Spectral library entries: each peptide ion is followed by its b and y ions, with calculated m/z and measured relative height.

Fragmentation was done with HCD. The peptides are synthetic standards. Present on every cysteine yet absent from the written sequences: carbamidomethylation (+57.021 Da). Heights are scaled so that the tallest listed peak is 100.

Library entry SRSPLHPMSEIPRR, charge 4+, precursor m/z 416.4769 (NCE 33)
175.119=16 = y(1) / 214.616=1 = b(4)^2 / 214.640=3 = y(3)^2 / 244.140=4 = b(2) /
271.182=12 = y(4)^2 / 329.180=20 = y(8)^3 / 331.172=9 = b(3) / 335.703=1 = y(5)^2 /
339.688=7 = b(6)^2 / 374.866=3 = y(9)^3 / 379.219=19 = y(6)^2 / 388.214=1 = b(7)^2 /
428.225=1 = b(4) / 428.273=8 = y(3) / 444.740=38 = y(7)^2 / 444.912=1 = y(11)^3 /
453.734=1 = b(8)^2 / 473.922=1 = y(12)^3 / 493.266=100 = y(8)^2 / 496.930=1 = b(13)^3 /
497.250=1 = b(9)^2 / 541.309=60 = b(5) / 561.795=4 = y(9)^2 / 618.338=1 = y(10)^2 /
670.399=1 = y(5) / 678.368=12 = b(6) / 757.432=5 = y(6) / 888.472=2 = y(7) /
985.525=1 = y(8)

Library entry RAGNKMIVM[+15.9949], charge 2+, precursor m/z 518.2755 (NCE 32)
166.053=100 = y(1) / 228.146=1 = b(2) / 264.156=2 = b(5)^2 / 265.122=72 = y(2) /
285.167=1 = b(3) / 329.676=21 = b(6)^2 / 378.206=6 = y(3) / 386.218=41 = b(7)^2 /
399.210=7 = b(4) / 435.753=22 = b(8)^2 / 527.305=36 = b(5) / 658.345=50 = b(6) /
771.429=51 = b(7) / 870.498=27 = b(8) / 879.443=1 = y(8)

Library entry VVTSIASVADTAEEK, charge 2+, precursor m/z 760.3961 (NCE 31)
147.113=26 = y(1) / 199.144=50 = b(2) / 300.192=12 = b(3) / 387.224=8 = b(4) /
476.235=10 = y(4) / 577.283=17 = y(5) / 692.310=18 = y(6) / 763.347=49 = y(7) /
862.415=14 = y(8) / 949.447=61 = y(9) / 1020.484=100 = y(10) / 1133.568=19 = y(11) /
1220.600=20 = y(12) / 1321.648=31 = y(13)

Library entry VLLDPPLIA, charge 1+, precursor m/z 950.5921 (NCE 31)
203.139=2 = y(2) / 213.160=7 = b(2) / 316.223=1 = y(3) / 326.244=1 = b(3) /
413.276=11 = y(4) / 441.271=3 = b(4) / 510.329=100 = y(5) / 538.324=2 = b(5) /
625.356=1 = y(6) / 635.376=4 = b(6) / 748.460=10 = b(7) / 861.544=9 = b(8)

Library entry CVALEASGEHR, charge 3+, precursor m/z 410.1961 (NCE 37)
175.119=100 = y(1) / 260.106=29 = b(2) / 312.178=46 = y(2) / 331.143=27 = b(3) /
498.242=27 = y(4) / 585.274=32 = y(5) / 656.311=37 = y(6) / 731.339=8 = b(7) /
785.354=39 = y(7)

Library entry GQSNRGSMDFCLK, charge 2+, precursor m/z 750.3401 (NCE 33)
147.113=34 = y(1) / 186.087=10 = b(2) / 260.197=31 = y(2) / 420.228=21 = y(3) /
467.196=6 = b(9)^2 / 540.730=4 = b(10)^2 / 543.263=8 = b(5) / 567.296=38 = y(4) /
620.745=5 = b(11)^2 / 657.800=5 = y(11)^2 / 682.323=5 = y(5) / 687.317=5 = b(7) /
721.829=2 = y(12)^2 / 813.363=2 = y(6) / 818.357=11 = b(8) / 900.395=2 = y(7) /
933.384=100 = b(9) / 1080.453=35 = b(10) / 1240.483=34 = b(11) / 1314.593=3 = y(11) /
1353.567=15 = b(12)

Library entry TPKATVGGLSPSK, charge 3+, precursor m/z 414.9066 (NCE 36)
147.113=32 = y(1) / 166.102=4 = y(3)^2 / 199.108=11 = b(2) / 209.618=4 = y(4)^2 /
234.145=39 = y(2) / 327.203=7 = b(3) / 331.198=100 = y(3) / 398.240=11 = b(4) /
418.230=60 = y(4) / 499.287=31 = b(5) / 588.335=11 = y(6) / 645.357=35 = y(7) /
712.399=11 = b(8) / 916.510=4 = y(10)

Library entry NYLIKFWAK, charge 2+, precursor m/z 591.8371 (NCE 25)
147.113=30 = y(1) / 218.150=20 = y(2) / 278.114=97 = b(2) / 391.198=100 = b(3) /
396.742=1 = y(6)^2 / 404.229=12 = y(3) / 453.284=41 = y(7)^2 / 483.266=1 = b(7)^2 /
504.282=19 = b(4) / 518.784=2 = b(8)^2 / 534.816=49 = y(8)^2 / 551.298=35 = y(4) /
632.377=2 = b(5) / 679.393=59 = y(5) / 779.445=6 = b(6) / 792.477=87 = y(6) /
905.561=94 = y(7) / 965.524=6 = b(7) / 1036.562=14 = b(8) / 1068.624=2 = y(8)

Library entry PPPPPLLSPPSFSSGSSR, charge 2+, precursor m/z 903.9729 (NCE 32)
175.119=1 = y(1) / 195.113=15 = b(2) / 262.151=1 = y(2) / 292.166=1 = b(3) /
406.204=1 = y(4) / 504.741=9 = y(10)^2 / 548.257=1 = y(11)^2 / 580.269=1 = y(6) /
709.867=7 = y(14)^2 / 712.439=1 = b(7) / 758.394=100 = y(15)^2 / 799.471=1 = b(8) /
806.920=80 = y(16)^2 / 814.369=1 = y(8) / 855.446=59 = y(17)^2 / 911.422=5 = y(9) /
1008.474=35 = y(10) / 1095.506=24 = y(11) / 1208.591=9 = y(12) / 1321.675=5 = y(13) /
1418.727=23 = y(14) / 1515.780=20 = y(15) / 1612.833=22 = y(16)

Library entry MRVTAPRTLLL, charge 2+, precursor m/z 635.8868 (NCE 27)
132.102=56 = y(1) / 245.186=18 = y(2) / 288.149=47 = b(2) / 406.732=27 = b(7)^2 /
570.340=63 = b(10)^2 / 712.472=22 = y(6) / 884.556=38 = y(8) / 983.625=100 = y(9)

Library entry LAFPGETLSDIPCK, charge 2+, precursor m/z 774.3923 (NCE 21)
147.113=1 = y(1) / 185.128=7 = b(2) / 307.143=1 = y(2) / 332.197=12 = b(3) /
404.196=22 = y(3) / 429.250=1 = b(4) / 486.271=1 = b(5) / 517.280=4 = y(4) /
608.798=100 = y(11)^2 / 615.314=2 = b(6) / 632.307=1 = y(5) / 682.332=58 = y(12)^2 /
716.361=1 = b(7) / 717.850=1 = y(13)^2 / 719.339=4 = y(6) / 829.445=1 = b(8) /
832.423=2 = y(7) / 916.477=1 = b(9) / 933.471=4 = y(8) / 1031.504=2 = b(10) /
1062.514=1 = y(9) / 1119.535=3 = y(10) / 1144.589=8 = b(11) / 1216.588=29 = y(11) /
1241.641=1 = b(12) / 1363.656=2 = y(12) / 1401.672=1 = b(13) / 1434.693=1 = y(13)

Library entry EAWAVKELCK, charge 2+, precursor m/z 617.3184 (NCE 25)
147.113=17 = y(1) / 201.087=11 = b(2) / 307.143=17 = y(2) / 387.166=20 = b(3) /
388.720=2 = y(6)^2 / 420.228=13 = y(3) / 424.239=5 = y(7)^2 / 458.203=25 = b(4) /
517.279=100 = y(8)^2 / 549.270=19 = y(4) / 552.797=31 = y(9)^2 / 557.272=14 = b(5) /
677.365=47 = y(5) / 685.367=1 = b(6) / 776.433=41 = y(6) / 814.409=7 = b(7) /
847.471=53 = y(7) / 927.493=8 = b(8) / 1033.550=16 = y(8) / 1087.524=8 = b(9)

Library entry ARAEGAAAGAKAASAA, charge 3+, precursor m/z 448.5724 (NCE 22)
161.092=34 = y(2) / 248.124=7 = y(3) / 314.164=19 = b(7)^2 / 349.683=17 = b(8)^2 /
359.198=17 = y(9)^2 / 548.797=24 = b(13)^2 / 556.284=16 = b(6) / 589.330=12 = y(7) /
592.313=72 = b(14)^2 / 627.321=61 = b(7) / 627.831=100 = b(15)^2 / 646.352=41 = y(8) /
698.358=25 = b(8) / 717.389=12 = y(9) / 755.379=13 = b(9) / 826.417=21 = b(10)